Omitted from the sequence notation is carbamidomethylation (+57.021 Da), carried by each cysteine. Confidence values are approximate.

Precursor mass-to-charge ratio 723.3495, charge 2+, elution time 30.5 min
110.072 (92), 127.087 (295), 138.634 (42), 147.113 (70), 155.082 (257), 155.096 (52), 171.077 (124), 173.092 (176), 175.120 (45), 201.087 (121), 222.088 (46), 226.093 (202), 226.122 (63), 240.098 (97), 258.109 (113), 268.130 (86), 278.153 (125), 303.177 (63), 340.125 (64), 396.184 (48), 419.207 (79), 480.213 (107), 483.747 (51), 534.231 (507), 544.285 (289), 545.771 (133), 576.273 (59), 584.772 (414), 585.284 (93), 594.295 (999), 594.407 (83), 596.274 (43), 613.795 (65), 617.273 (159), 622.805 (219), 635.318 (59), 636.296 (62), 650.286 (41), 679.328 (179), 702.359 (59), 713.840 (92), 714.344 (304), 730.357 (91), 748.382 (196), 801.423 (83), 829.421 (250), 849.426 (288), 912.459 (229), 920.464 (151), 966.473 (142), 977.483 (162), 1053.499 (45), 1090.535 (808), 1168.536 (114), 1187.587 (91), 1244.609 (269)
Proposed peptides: {"RFDDPVVHSDMK": "very strong, 99%"}
PTMs: none; Calculated monoisotopic mass: 1444.6769 Da; Precursor mass error: +5.2 ppm; Share of listed intensity explained: 34%; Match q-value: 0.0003; Observed mass: 1444.684 Da; Residues the ladder does not order: R1-D3, P5-V6
Peaks accounted for:
y1 +K	147.113
y2 +M	278.153
y4 +SD	480.213
y5 +H	617.273
y8 +PVV	912.459
b3 +RFD	419.207
b4 +D	534.231
b6 +PV	730.357
b7 +V	829.421
b8 +H	966.473
b8²⁺	483.747
b9 +S	1053.499
b10 +D	1168.536
b10²⁺	584.772
b11²⁺ +M	650.286
y11-H2O²⁺	636.296
a6	702.359
a7	801.423
precursor-H2O²⁺	714.344
int(HSD)	340.125
int(PVVHSD)	635.318
immonium H	110.072

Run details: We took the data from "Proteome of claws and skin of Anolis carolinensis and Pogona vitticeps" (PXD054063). The study covers Anolis carolinensis and Pogona vitticeps. The sample: material: back skin. Enzymatic digestion was performed using trypsin. Note that the data were acquired on Orbitrap Exploris 480 with HCD fragmentation.